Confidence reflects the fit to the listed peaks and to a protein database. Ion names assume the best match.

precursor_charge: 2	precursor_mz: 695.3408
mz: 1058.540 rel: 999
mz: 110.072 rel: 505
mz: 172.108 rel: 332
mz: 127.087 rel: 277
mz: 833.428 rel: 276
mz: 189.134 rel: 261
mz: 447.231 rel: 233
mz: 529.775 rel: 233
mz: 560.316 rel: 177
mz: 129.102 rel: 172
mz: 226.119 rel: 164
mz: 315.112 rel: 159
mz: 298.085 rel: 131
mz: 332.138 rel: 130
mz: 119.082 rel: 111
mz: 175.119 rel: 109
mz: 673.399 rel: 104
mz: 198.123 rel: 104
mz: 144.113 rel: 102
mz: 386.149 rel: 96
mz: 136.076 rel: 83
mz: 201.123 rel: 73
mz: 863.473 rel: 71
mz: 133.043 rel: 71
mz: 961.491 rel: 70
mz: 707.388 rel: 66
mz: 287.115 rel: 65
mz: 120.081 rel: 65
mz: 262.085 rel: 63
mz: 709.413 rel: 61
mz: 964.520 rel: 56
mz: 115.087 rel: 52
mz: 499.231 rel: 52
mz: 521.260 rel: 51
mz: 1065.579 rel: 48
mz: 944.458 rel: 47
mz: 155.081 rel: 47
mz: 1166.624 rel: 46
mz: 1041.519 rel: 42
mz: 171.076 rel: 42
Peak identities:
immonium C(cam): 133.043
a1: 144.113
y1: 175.119
int(PQ-CO): 198.123
int(PQ): 226.119
b2-NH3: 315.112
b2: 332.138
int(C(+57.02)PQ): 386.149
y4: 447.231
int(PQC(+57.02)L): 499.231
y9-NH3(2+): 521.260
y9(2+): 529.775
y5: 560.316
y6: 673.399
y7: 833.428
y8-NH3: 944.458
y8: 961.491
y9-NH3: 1041.519
y9: 1058.540
Proposed sequence: K(+43.01)C(+57.02)PQC(+57.02)LIGNTR
Confidence in the match: 80%
Other candidates: (+43.01)-KC(+57.02)PQC(+57.02)LIGNTR (confidence 10%)
Taxon: Dreissena polymorpha; Precursor neutral mass: 1388.667 Da

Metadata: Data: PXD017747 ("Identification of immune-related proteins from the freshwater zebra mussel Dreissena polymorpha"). Sample origin: Dreissena polymorpha. The protease used was trypsin. Data were collected on Q Exactive HF.